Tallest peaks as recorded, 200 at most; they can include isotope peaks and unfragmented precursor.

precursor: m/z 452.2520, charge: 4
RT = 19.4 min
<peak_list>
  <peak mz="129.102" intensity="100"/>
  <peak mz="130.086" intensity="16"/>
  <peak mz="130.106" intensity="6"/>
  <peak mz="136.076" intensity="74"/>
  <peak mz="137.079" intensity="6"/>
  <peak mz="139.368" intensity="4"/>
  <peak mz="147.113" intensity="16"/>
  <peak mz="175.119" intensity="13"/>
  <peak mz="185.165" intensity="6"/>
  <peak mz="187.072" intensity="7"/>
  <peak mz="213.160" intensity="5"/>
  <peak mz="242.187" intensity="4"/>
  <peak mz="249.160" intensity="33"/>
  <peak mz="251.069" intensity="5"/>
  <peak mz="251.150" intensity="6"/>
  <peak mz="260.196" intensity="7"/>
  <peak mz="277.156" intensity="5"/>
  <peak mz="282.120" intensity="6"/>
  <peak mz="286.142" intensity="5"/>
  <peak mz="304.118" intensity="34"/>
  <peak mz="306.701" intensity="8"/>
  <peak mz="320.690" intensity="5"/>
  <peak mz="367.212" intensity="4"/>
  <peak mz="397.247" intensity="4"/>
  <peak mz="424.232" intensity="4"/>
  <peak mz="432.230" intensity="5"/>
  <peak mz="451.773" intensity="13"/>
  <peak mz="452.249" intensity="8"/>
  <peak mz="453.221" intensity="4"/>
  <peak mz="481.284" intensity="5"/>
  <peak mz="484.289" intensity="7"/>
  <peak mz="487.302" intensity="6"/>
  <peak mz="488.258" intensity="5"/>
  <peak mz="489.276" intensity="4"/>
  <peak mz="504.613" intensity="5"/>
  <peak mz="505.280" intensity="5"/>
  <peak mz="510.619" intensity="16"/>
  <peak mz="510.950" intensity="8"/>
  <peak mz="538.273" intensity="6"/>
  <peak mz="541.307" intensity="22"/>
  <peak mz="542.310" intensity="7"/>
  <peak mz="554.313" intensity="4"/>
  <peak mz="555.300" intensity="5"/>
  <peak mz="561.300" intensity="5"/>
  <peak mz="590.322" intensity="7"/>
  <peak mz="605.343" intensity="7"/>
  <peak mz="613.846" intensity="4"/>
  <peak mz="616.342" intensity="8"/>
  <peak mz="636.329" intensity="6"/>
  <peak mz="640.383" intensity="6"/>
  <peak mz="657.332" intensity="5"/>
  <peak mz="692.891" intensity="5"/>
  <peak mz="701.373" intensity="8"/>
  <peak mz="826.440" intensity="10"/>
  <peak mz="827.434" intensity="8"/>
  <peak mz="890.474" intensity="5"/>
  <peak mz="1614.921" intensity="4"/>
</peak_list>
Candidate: YIKANYKVGEVGSHLK 0.99
Formula: C83H132N22O23
Monoisotopic mass: 1804.9836 Da
Precursor mass error: -2.6 ppm
Matched intensity: 66%
Bonds covered: 10 of 15
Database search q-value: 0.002
Precursor neutral mass: 1804.979 Da
Stretches of unproven order: Y1-I2, A4-N5, Y6-V8, G9-E10
Peak annotations: 147.113 (y1+), 260.196 (y2+), 397.247 (y3+), 484.289 (y4+), 541.307 (y5+), 640.383 (y6+), 320.690 (y6++), 826.440 (y8+), 701.373 (y13++), 510.619 (y14+++), 277.156 (b2+), 590.322 (b5+), 129.102 (y1-H2O+), 130.086 (y1-NH3+), 242.187 (y2-H2O+), 657.332 (y12-NH3++), 249.160 (a2+), 452.249 (prec++++), 187.072 (int GE), 251.150 (int HL), 282.120 (int GSH), 136.076 (imm Y), 130.106 (y1-H2O+ iso1), 137.079 (imm Y iso1), 510.950 (y14+++ iso1), 542.310 (y5+ iso1)

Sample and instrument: Source organism: Pocillopora acuta. Protease: trypsin. For these measurements the instrument was Q Exactive HF and fragmentation was done by HCD.